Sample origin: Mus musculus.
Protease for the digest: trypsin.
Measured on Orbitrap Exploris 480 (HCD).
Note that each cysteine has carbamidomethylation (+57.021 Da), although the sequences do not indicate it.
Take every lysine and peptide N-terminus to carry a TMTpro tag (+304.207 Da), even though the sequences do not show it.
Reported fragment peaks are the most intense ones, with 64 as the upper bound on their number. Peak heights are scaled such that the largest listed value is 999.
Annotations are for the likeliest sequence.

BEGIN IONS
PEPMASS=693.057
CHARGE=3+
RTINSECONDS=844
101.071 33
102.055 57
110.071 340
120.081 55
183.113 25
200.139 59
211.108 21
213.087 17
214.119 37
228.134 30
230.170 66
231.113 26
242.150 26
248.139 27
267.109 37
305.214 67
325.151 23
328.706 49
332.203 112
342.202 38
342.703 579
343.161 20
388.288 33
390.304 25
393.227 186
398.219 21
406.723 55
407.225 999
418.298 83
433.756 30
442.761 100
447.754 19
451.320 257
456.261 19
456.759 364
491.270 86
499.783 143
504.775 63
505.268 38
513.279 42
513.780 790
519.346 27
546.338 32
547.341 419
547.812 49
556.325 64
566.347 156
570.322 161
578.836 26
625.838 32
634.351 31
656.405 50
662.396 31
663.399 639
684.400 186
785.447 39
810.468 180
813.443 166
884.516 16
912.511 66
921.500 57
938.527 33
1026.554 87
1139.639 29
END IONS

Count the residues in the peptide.
The peptide has 12 residues.

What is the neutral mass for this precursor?
Mass (neutral) 2076.149 Da, computed as (m/z − 1.00728) × 3.

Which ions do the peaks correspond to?
ion	m/z
y1 +K	451.320
y2 +D	566.347
y3 +P	663.399
y3++	332.203
y4 +F	810.468
y5 +Q	938.527
b1 +L	418.298
b2 +E	547.341
b3 +H	684.400
b3++	342.703
b4 +E	813.443
b4++	407.225
b5 +V	912.511
b5++	456.759
b6 +N	1026.554
b6++	513.780
b7 +I	1139.639
b7++	570.322
b8++ +Q	634.351
y5-NH3	921.500
b4-H2O++	398.219
b5-H2O++	447.754
b6-H2O++	504.775
b6-NH3++	505.268
b8-NH3++	625.838
a1	390.304
a2	519.346
a3	656.405
a4	785.447
a5	884.516
int. NI-CO	200.139
int. PD	213.087
int. VN	214.119
int. NI	228.134
int. IQ	242.150
int. EH	267.109
int. EVN-H2O	325.151
int. EVN	343.161
Q immonium	101.071
E immonium	102.055
H immonium	110.071
F immonium	120.081
intact tag	305.214

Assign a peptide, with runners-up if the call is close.
LEHEVNIQFPDK
Confidence: very high
Other candidates: none in contention

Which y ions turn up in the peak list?
y1, y2, y3, y4 and y5.